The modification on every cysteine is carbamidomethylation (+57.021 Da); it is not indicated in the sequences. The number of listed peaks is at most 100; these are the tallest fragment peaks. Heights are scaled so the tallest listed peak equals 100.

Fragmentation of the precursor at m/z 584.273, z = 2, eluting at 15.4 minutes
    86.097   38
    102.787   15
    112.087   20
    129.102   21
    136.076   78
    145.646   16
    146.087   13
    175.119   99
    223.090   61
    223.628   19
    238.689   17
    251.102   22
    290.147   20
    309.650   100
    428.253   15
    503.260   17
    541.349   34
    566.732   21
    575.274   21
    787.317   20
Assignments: L/I immonium 86.097, R-17 immonium 112.087, Y immonium 136.076, y1 175.119, b2 251.102, y2 290.147, y5^2 309.650, precursor-18^2 575.274
Hits:
* YSLADGDRDR, probable
Formula: C47H74N16O19 | Monoisotopic mass: 1166.5316 Da | Backbone bonds with an ion: 4 of 9 | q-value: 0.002 | From protein: Cps2A (cps2A, Q9ZII9) | Taxon: Streptococcus pneumoniae | Precursor neutral mass: 1166.531 Da | Residues whose order the peaks leave open: Y1-S2, L3-D5, G6-R8

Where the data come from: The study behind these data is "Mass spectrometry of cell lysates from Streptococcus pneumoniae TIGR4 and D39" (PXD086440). Organisms in this study: Streptococcus pneumoniae TIGR4 and Streptococcus pneumoniae D39. Conditions of this sample: strain: TIGR4; genotype: wild type; material: cell lysate; extract: size-exclusion fractions 4-5, >10 kDa, SDS-PAGE band. Proteolysis: trypsin. Spectrometer: Q Exactive HF.